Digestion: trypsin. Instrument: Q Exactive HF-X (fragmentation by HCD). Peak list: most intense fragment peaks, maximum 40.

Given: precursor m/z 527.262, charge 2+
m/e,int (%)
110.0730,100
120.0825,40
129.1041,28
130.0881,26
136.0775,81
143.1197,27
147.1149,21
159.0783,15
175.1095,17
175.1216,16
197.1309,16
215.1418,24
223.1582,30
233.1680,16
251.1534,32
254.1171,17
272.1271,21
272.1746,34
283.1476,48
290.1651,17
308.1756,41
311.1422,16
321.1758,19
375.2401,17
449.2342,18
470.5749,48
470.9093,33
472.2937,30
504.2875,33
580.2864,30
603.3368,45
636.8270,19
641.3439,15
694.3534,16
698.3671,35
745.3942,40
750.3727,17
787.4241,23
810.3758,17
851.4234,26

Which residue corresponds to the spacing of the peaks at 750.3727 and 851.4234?
The gap comes to 101.0507. The residue that fits is threonine (T), residue mass 101.0477.

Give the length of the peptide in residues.
Residue count: 9.

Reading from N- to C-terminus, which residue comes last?
R = arginine.

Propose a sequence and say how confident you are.
TTTM(ox)MSIPR 99%

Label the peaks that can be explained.
* 175.1095 = a2
* 175.1216 = y1
* 272.1746 = y2
* 472.2937 = y4
* 603.3368 = y5
* 750.3727 = y6
* 787.4241 = y7-64
* 851.4234 = y7

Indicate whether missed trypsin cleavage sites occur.
The peptide contains none.